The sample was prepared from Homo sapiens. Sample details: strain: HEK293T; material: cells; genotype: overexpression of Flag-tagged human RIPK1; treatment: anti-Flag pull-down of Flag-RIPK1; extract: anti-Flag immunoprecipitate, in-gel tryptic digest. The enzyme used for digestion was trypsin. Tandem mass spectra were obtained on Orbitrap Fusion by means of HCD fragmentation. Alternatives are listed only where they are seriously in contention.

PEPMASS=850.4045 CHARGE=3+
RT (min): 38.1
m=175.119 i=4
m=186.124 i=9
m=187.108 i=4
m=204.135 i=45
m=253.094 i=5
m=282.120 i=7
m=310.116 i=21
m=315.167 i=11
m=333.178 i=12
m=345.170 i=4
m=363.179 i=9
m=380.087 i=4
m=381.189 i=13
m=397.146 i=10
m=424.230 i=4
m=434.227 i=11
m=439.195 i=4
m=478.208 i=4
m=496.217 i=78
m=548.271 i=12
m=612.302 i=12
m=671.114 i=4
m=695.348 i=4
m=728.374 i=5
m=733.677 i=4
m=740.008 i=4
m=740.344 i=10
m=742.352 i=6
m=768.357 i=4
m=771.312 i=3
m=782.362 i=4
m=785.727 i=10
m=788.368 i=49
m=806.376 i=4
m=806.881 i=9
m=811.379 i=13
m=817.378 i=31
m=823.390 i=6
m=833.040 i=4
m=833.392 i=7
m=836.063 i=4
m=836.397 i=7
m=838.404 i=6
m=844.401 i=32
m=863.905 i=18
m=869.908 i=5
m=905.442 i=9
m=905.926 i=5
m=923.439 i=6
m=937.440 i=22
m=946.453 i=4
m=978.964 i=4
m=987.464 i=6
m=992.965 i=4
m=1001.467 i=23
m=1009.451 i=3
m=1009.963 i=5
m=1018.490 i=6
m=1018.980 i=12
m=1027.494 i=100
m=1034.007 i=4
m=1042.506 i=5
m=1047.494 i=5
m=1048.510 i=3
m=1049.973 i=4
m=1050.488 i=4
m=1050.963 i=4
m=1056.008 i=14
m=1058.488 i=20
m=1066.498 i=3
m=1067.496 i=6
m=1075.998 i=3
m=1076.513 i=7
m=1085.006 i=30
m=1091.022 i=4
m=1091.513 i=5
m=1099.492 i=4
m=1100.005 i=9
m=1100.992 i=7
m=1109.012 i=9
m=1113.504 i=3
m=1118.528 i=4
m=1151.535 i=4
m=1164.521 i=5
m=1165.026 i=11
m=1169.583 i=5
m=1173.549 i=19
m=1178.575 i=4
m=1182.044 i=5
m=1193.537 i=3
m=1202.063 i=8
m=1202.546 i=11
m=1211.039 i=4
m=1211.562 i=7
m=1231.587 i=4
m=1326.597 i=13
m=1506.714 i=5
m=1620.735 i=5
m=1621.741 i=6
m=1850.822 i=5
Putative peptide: VSH[+57.0215]DPFAQQRPYENFQNTEGK (0.85)
Mods: carbamidomethylation on H3
Monoisotopic mass: 2548.1731 Da
Precursor error: +7.3 ppm
Intensity explained: 72%
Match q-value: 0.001
Observed mass: 2548.192 Da
Ions assigned: y2 204.14; y3 333.18; y4 434.23; y5 548.27; y7 823.39; y8 937.44; y11 1326.60; y14++ 869.91; y15++ 905.44; y16++ 978.96; y17++ 1027.49; y18++ 1085.01; y19++ 1182.04; y19+++ 788.37; y20+++ 817.38; b2 187.11; b3 381.19; b4 496.22; b6 740.34; b7 811.38; b9 1067.50; b10++ 612.30; b12++ 742.35; b13++ 806.88; b14++ 863.91; b16++ 1001.47; b17++ 1058.49; b18++ 1109.01; y2-H2O 186.12; y3-H2O 315.17; y7-NH3 806.38; y17-H2O++ 1018.49; y17-NH3++ 1018.98; y18-H2O++ 1076.00; b3-H2O 363.18; b4-H2O 478.21; b16-NH3++ 992.97; b17-NH3++ 1049.97; b18-H2O++ 1100.01; b19-H2O++ 1164.52; b19-NH3++ 1165.03; b20-NH3++ 1193.54; p-H2O+++ 844.40; int(SH[+57.0215]) 282.12; int(H[+57.0215]D) 310.12; int(SH[+57.0215]D) 397.15